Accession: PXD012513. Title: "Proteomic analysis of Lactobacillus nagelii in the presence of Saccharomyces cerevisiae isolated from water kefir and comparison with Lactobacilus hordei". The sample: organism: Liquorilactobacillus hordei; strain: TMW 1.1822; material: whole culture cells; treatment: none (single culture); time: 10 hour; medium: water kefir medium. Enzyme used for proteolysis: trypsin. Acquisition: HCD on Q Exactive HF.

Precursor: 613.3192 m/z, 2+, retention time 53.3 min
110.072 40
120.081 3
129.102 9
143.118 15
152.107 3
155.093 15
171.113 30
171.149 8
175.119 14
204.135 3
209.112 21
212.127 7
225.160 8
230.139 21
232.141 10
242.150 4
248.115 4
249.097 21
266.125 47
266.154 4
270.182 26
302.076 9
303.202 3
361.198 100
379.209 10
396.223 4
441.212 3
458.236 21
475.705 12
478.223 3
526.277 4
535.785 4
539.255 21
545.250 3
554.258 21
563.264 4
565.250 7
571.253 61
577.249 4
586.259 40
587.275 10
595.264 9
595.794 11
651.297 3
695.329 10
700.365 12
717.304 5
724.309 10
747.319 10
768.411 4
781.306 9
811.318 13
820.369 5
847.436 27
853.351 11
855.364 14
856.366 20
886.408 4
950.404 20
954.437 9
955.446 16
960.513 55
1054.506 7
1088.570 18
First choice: HQLFIEPEGR
Match confidence: leaning, 80%
Close rivals: HQIFIEPEGR (doubtful, 20%)
Peak annotations (top candidate): 110.072: Imm-H, 120.081: Imm-F, 175.119: y1, 232.141: y2, 242.150: int(QL), 248.115: b2-H2O, 249.097: b2-NH3, 266.125: b2, 361.198: b3-H2O, 379.209: b3, 441.212: y4-NH3, 458.236: y4, 526.277: b4, 535.785: y9-H2O^2, 587.275: y5, 700.365: y6, 768.411: b6, 847.436: y7, 960.513: y8, 1088.570: y9